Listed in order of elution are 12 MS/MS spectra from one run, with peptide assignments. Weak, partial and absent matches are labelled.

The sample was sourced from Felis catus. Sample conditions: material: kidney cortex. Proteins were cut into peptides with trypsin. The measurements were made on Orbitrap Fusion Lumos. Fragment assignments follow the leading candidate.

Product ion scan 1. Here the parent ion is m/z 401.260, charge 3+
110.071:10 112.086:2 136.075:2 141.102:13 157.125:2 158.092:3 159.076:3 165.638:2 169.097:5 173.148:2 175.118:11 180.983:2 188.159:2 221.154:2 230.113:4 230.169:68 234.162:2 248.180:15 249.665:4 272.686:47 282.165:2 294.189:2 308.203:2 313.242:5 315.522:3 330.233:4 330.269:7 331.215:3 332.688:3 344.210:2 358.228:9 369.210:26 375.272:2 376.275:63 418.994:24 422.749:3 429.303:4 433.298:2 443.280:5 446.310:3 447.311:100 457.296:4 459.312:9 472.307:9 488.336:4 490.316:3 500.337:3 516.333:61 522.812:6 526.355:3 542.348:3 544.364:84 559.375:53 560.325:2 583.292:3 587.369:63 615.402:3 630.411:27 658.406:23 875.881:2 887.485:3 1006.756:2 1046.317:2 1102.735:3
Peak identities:
y1 +K(+229.16) 376.275
y2 +A 447.311
y3 +P 544.364
y3(2+) 272.686
y4 +A 615.402
y4(2+) 308.203
b2 +K(+229.16)T 459.312
b3 +G 516.333
b4 +A 587.369
b4(2+) 294.189
b5 +A 658.406
y2-H2O 429.303
y3-H2O 526.355
b2-H2O(2+) 221.154
b3-H2O(2+) 249.665
a1 330.269
a3 488.336
a4 559.375
a5 630.411
AP-CO internal 141.102
TG internal 159.076
AP internal 169.097
TGA internal 230.113
cleaved tag 230.169
Leading candidate: K(+229.16)TGAAPAK(+229.16), probability 0.90

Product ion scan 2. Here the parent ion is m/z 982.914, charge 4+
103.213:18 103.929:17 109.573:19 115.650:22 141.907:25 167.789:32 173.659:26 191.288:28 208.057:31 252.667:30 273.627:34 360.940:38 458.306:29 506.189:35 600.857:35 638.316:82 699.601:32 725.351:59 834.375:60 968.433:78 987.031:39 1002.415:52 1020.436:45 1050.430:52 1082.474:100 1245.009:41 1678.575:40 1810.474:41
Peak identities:
y6 834.375
y8 +AD 1020.436
y21(2+) 1050.430
b3 +(+229.16)-NMY 638.316
b4 +S 725.351
b7 +GGE 968.433
b8 +N 1082.474
Leading candidate: (+229.16)-NMYSGGENVQMN(+0.98)GDTPHDGGHGGGGGGHADC(+57.02)EELQR picked at isotope +1, probability 0.55

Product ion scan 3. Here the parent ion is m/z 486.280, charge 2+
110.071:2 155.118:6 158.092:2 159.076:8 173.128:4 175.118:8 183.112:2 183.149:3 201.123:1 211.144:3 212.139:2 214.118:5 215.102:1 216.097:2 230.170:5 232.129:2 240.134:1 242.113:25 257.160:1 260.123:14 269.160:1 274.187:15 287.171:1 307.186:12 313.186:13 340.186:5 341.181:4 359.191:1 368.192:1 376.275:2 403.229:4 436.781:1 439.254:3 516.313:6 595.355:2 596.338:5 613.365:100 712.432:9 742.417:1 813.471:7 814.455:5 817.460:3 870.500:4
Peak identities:
y1 +R 175.118
y2 +V 274.187
y3 +E 403.229
y4 +L 516.313
y5 +P 613.365
y5(2+) 307.186
y6 +V 712.432
y8 +GT 870.500
b2 +TG 159.076
b3 +T 260.123
b4 +V 359.191
y1-NH3 158.092
y2-NH3 257.160
y5-H2O 595.355
y5-NH3 596.338
b3-H2O 242.113
b4-H2O 341.181
a3 232.129
TV-CO internal 173.128
TV-H2O internal 183.112
PL-CO internal 183.149
TV internal 201.123
PL internal 211.144
PLE internal 340.186
VPLE internal 439.254
Leading candidate: TGTVPLEVR, probability 0.99

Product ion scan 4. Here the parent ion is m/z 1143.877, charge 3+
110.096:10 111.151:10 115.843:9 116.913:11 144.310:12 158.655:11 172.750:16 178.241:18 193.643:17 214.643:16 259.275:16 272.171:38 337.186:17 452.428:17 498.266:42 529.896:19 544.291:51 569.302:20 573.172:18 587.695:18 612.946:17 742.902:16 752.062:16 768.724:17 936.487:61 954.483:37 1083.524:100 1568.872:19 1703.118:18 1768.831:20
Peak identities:
y2 +PR 272.171
y4 +PE 498.266
y5 +A 569.302
y9 936.487
b3 +(+229.16)-AQD 544.291
b8 954.483
b9 +E 1083.524
PPAA internal 337.186
Leading candidate: (+229.16)-AQDGPGQAEPPAATEAQGAGSENEPQAAAPEPR picked at isotope +1, probability 0.60

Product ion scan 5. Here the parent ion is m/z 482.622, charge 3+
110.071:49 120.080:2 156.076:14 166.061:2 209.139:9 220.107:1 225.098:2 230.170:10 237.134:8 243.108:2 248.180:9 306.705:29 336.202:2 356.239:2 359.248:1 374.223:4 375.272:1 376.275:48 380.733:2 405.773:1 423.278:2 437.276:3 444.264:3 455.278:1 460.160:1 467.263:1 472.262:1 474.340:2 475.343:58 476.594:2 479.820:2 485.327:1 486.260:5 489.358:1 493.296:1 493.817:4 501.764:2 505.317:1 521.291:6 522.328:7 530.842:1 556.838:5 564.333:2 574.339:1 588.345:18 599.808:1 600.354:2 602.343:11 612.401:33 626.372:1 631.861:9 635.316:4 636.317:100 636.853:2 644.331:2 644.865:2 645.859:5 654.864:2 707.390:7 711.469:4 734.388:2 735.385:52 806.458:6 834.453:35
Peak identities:
y1 +K(+229.16) 376.275
y2 +V 475.343
y3 +H 612.401
y3(2+) 306.705
y4 +V 711.469
y4(2+) 356.239
y5(2+) +V 405.773
b2 +(+229.16)-GS 374.223
b3 +F 521.291
b4 +D 636.317
b5 +V 735.385
b6 +V 834.453
b7(2+) +H 486.260
y1-NH3 359.248
a3 493.296
a5 707.390
a6 806.458
VH-CO internal 209.139
VH internal 237.134
VVH internal 336.202
imm(H) 110.071
imm(F) 120.080
cleaved tag 230.170
Leading candidate: (+229.16)-GSFDVVHVK(+229.16), probability 0.99

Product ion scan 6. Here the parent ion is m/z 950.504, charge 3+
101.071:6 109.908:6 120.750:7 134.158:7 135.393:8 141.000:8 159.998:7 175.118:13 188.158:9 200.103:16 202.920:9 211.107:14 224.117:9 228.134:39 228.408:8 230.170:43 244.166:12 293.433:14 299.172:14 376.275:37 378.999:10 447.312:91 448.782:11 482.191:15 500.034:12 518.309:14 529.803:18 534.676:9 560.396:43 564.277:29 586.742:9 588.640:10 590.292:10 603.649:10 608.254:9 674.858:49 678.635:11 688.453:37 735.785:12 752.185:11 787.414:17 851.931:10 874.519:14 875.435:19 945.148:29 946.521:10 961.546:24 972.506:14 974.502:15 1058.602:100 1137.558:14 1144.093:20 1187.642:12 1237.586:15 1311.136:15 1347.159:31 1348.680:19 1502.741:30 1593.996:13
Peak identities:
y1 +K(+229.16) 376.275
y2 +A 447.312
y3 +I 560.396
y4 +Q 688.453
y6 +GE 874.519
y7 +S 961.546
y8 +P 1058.602
y8(2+) 529.803
y9 +E 1187.642
b2 +VQ 228.134
b3 +A 299.172
b5 +QY 590.292
b2-NH3 211.107
PGIHI internal 518.309
imm(Q) 101.071
cleaved tag 230.170
Leading candidate: VQAQYPGIHINNEVVEPSGEQIAK(+229.16), probability 0.90

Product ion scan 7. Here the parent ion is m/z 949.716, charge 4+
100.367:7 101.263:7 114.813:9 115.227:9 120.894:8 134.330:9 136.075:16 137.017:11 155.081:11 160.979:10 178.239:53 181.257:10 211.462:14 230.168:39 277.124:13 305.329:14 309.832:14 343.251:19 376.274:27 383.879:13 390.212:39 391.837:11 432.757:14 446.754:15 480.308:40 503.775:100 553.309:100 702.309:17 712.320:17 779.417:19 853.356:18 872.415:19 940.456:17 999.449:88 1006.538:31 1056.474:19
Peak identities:
y14(2+) 999.449
y15(2+) +N 1056.474
b2 +(+229.16)-HL 480.308
b5 +PSD 779.417
b5(2+) 390.212
b6(2+) +I 446.754
b7 +N 1006.538
b7(2+) 503.775
b8(2+) +V 553.309
imm(Y) 136.075
cleaved tag 230.168
Leading candidate: (+229.16)-HLPSDINVYATTAANPTESSYAC(+57.02)YYDEK(+229.16)R picked at isotope +1, probability 0.90

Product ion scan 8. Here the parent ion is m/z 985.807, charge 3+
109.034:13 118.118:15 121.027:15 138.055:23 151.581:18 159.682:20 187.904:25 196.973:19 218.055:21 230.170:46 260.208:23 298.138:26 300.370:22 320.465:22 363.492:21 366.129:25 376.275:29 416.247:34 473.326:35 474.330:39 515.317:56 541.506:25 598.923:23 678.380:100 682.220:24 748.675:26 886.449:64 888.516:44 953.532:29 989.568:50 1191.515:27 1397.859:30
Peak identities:
y10 1191.515
b1 +(+229.16)-W 416.247
b2 +V 515.317
b3 +Y 678.380
b5 +PL 888.516
b6 +T 989.568
PEA internal 298.138
cleaved tag 230.170
Leading candidate: (+229.16)-WVYPLTPEANFTDSTTQNC(+57.02)THSR picked at isotope +1, probability 0.90

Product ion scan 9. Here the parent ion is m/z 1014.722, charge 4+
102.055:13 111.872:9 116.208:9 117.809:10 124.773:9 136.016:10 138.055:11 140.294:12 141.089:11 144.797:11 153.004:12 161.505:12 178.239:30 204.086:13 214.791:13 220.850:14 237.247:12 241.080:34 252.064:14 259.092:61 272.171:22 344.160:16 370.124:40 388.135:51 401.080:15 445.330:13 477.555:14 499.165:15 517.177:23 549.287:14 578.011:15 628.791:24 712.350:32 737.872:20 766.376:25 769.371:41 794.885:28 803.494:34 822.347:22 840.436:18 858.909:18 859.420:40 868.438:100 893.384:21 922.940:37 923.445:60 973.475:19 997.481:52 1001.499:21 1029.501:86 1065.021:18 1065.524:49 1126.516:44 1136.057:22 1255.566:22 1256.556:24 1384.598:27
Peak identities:
y2 +PR 272.171
y5 +SSK(+229.16) 803.494
y13(2+) 737.872
y14(2+) +G 766.376
y15(2+) +G 794.885
y17(2+) +GA 858.909
y19(2+) +GA 922.940
y22(2+) +GGV 1029.501
y23(2+) +A 1065.021
y25(2+) +AA 1136.057
b3 +(+229.16)-DFG 549.287
b4 +Y 712.350
b5 +G 769.371
b6 +V 868.438
b7 +E 997.481
b8 +E 1126.516
b9 +E 1255.566
b10 +E 1384.598
EE-H2O internal 241.080
EE internal 259.092
EEE-H2O internal 370.124
EEE internal 388.135
EEEE internal 517.177
imm(E) 102.055
y19(2+)+i 923.445
y23(2+)+i 1065.524
Leading candidate: (+229.16)-DFGYGVEEEEEEAAAAAGGVGAGAGGGC(+57.02)GPGGADSSK(+229.16)PR picked at isotope +1, probability 0.90

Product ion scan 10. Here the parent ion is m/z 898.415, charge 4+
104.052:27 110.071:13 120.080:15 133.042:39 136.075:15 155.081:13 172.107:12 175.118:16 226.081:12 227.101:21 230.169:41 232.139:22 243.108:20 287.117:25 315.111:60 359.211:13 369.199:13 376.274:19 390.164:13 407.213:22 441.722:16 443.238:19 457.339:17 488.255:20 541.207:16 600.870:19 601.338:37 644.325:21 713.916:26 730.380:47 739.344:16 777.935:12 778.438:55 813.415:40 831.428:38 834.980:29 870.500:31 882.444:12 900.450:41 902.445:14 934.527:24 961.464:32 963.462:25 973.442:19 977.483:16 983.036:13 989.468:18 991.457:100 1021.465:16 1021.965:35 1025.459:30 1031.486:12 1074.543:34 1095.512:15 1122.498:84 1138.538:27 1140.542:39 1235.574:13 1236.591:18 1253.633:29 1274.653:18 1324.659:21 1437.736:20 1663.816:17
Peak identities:
y1 +R 175.118
y2 +G 232.139
y3 +H 369.199
y6 +GAF 644.325
y9 +SFM(+15.99) 1025.459
y10 +L 1138.538
y18(2+) 1021.465
b1 +(+229.16)-E 359.211
b2 +E 488.255
b3 +L 601.338
b4 +E 730.380
b5 +T 831.428
b6 +C(+57.02) 991.457
b7 +M 1122.498
b8 +I 1235.574
y9-CH4SO 961.464
y10-CH4SO 1074.543
y12-CH4SO 1274.653
y15-CH4SO 1663.816
y18-CH4SO(2+) 989.468
b5-H2O 813.415
b6-H2O 973.442
a6 963.462
PGC(+57.02) internal 315.111
PEY internal 390.164
PGC(+57.02)PE internal 541.207
imm(M) 104.052
imm(H) 110.071
imm(F) 120.080
imm(C(cam)) 133.042
imm(Y) 136.075
cleaved tag 230.169
y18(2+)+i 1021.965
Leading candidate: (+229.16)-EELETC(+57.02)MINQAPGC(+57.02)PEYSILSFM(+15.99)GAFHGR picked at isotope +1, probability 0.98

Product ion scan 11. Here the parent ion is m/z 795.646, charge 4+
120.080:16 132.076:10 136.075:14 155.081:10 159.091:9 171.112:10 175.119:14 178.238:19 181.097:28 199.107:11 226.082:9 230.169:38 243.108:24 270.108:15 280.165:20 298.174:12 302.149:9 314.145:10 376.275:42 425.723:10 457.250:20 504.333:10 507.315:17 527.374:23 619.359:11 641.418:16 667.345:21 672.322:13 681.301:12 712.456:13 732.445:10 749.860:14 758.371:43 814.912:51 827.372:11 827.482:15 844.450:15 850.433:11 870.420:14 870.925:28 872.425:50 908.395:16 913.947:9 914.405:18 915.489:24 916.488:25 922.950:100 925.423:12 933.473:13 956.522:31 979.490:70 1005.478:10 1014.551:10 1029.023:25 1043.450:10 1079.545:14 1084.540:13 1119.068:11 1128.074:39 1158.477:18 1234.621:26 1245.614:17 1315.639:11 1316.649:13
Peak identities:
y1 +K(+229.16) 376.275
y2 +M 507.315
y3 +C(+57.02) 667.345
y4 +C(+57.02) 827.372
y5 +S 914.405
y6 +E 1043.450
y7 +D 1158.477
y8(2+) +K(+229.16) 758.371
y9(2+) +I 814.912
y10(2+) +D 872.425
y11(2+) +T 922.950
y12(2+) +I 979.490
y13(2+) +V 1029.023
y14(2+) +T 1079.545
y15(2+) +P 1128.074
b2 +NQ 243.108
b3 +A 314.145
b6 +GYF 681.301
b8 +ML 925.423
y8-NH3(2+) 749.860
y11-H2O(2+) 913.947
y15-H2O(2+) 1119.068
b2-NH3 226.082
b8-NH3 908.395
PT-CO internal 171.112
PT-H2O internal 181.097
PT internal 199.107
PTV-H2O internal 280.165
PTV internal 298.174
imm(F) 120.080
imm(Y) 136.075
cleaved tag 230.169
Leading candidate: NQAGYFMLPTVITDIK(+229.16)DESC(+57.02)C(+57.02)MK(+229.16), probability 0.99

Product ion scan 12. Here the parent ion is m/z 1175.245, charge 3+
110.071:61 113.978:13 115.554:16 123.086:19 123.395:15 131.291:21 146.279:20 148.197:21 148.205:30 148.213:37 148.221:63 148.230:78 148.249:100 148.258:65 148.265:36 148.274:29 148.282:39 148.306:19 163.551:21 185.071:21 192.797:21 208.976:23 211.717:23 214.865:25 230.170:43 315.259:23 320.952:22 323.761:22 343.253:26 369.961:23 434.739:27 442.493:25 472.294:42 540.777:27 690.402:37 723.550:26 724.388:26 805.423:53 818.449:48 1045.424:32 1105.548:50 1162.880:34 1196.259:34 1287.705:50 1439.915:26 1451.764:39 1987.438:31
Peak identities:
y7 818.449
y12 1287.705
b1 +(+229.16)-L 343.253
b2 +E 472.294
b4 +FA 690.402
b5 +N(+0.98) 805.423
b8 +GGW 1105.548
a1 315.259
imm(H) 110.071
cleaved tag 230.170
Leading candidate: (+229.16)-LEFAN(+0.98)GGWVMNDEAATHYGAIIDQMTLGLR, probability 0.60